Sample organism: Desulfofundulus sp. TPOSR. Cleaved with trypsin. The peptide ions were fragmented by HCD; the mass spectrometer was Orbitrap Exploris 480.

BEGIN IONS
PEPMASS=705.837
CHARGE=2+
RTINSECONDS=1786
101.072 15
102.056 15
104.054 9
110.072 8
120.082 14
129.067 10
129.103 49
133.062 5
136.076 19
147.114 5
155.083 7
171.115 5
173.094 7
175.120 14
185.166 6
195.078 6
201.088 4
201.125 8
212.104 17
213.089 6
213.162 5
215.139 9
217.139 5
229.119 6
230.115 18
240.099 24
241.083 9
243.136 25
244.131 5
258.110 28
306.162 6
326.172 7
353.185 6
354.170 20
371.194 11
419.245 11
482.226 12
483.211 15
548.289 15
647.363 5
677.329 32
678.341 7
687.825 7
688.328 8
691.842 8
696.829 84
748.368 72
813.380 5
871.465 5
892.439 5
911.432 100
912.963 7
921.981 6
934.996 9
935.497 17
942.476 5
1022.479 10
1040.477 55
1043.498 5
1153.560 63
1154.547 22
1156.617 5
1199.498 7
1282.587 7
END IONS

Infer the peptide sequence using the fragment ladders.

At charge 2+, a precursor m/z of 705.837 gives a neutral mass of 1409.659 Da.

y series, C-terminal residue first, counted from water plus a proton (19.018):
y1 175.120: +156.102 = R
y2 306.162: +131.042 = M
y3 419.245: +113.083 = L/I
y4 548.289: +129.044 = E
y5 677.329: +129.040 = E
y6 748.368: +71.039 = A
y7 911.432: +163.064 = Y
y8 1040.477: +129.045 = E
y9 1153.560: +113.083 = L/I
Subtracting the last y ion from MH+: 257.11 = maybe A + W, or E + Q; order not shown

b series, read from the N-terminus, starting from a proton (1.007):
b2 258.110: +257.103 = maybe A + W, or E + Q; order not shown
b3 371.194: +113.084 = L/I

So far the sequence reads <gap 257.103>LEYAEELMR, with masses in place of the unread parts. Read L as L or I.

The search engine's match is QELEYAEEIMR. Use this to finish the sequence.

QE accounts for the 257.103 gap (calc. 257.101).
Its calculated mass is 1409.650 Da, and the precursor gives 1409.659.

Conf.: very strong
Matched peaks: 101.07 a1, 102.06 immonium E, 104.05 immonium M, 136.08 immonium Y, 173.09 AE-CO internal, 175.12 y1, 201.09 AE internal, 215.14 EL-CO internal, 230.12 a2, 240.10 b2-H2O, 241.08 b2-NH3, 243.14 EL internal, 258.11 b2, 306.16 y2, 353.19 b3-H2O, 354.17 b3-NH3, 371.19 b3, 419.25 y3, 482.23 b4-H2O, 483.21 b4-NH3, 548.29 y4, 677.33 y5, 696.83 p-H2O^2+, 748.37 y6, 911.43 y7, 1040.48 y8, 1153.56 y9